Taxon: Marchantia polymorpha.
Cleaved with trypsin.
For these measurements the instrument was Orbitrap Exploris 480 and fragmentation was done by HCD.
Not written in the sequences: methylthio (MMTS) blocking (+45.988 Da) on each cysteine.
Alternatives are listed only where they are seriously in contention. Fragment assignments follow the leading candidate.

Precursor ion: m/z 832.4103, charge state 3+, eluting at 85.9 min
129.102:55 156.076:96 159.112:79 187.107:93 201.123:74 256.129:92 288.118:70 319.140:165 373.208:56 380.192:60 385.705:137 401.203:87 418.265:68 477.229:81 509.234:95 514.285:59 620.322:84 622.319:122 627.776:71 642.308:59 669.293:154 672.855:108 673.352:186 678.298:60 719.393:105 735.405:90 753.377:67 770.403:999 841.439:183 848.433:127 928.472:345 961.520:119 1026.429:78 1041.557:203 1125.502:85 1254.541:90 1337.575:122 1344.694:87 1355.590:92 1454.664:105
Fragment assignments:
477.229 → y4
673.352 → y6
770.403 → y7
385.705 → y7++
841.439 → y8
928.472 → y9
1041.557 → y10
187.107 → b2
1026.429 → b10
1125.502 → b11
1254.541 → b12
1355.590 → b13
1454.664 → b14
129.102 → y1-H2O
753.377 → y7-NH3
256.129 → b3-H2O
1337.575 → b13-H2O
159.112 → a2
201.123 → TV internal
Candidate: VSSANVDTETVETVISAPPVNSEK with a sodium ion in place of a proton (+21.982 Da) (unlocalised) (0.40); or none of these (0.60)
Neutral mass: 2494.209 Da